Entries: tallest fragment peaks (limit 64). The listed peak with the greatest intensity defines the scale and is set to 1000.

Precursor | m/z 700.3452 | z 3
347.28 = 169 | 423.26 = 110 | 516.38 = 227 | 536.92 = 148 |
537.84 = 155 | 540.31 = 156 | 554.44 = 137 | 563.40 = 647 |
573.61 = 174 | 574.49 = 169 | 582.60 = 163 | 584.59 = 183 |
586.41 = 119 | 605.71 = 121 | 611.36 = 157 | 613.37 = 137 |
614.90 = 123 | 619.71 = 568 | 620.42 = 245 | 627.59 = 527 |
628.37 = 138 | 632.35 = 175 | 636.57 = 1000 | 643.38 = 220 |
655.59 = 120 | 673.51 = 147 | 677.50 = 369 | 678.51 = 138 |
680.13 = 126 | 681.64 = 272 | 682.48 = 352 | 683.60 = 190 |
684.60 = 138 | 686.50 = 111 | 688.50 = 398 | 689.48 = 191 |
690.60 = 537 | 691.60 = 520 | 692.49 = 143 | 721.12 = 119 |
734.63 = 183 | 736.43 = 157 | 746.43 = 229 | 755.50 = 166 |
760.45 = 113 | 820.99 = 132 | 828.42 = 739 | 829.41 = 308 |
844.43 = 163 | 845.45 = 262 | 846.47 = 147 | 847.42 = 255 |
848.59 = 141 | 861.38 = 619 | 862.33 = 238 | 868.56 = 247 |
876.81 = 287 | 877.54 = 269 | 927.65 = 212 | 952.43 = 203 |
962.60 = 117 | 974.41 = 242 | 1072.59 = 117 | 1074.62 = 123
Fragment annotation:
y3	347.28
y6	632.35
y7	746.43
y8	861.38
y9	974.41
y12++	636.57
b8	828.42
b11++	563.40
b12++	619.71
b13++	677.50
b14++	734.63
b18++ or y18-H2O++	927.65
b8 iso1	829.41
y8 iso1	862.33
Peptide: ARPM(ox)ADGLPEAIDNGDITAR - 0.99
Modified residues: oxidation on M4; Molecular formula: C86H143N27O32S; Intensity explained: 37%; Bond coverage: 6 of 19; Order not fixed by the main ion series: A1-L8, P9-A11, G15-I17, T18-R20

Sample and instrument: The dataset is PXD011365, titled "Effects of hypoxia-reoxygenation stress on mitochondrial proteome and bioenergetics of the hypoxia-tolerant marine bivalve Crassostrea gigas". Sample: Magallana gigas. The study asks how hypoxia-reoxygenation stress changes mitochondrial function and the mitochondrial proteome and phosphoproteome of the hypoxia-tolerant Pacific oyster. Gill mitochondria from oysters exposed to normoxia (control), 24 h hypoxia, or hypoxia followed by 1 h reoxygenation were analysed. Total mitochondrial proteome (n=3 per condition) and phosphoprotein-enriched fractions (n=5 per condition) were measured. Sample conditions: material: gill mitochondria; extract: phosphoprotein-enriched mitochondrial proteins. Cleavage enzyme: trypsin. Fragments were measured at unit resolution, so match them within 0.5 m/z.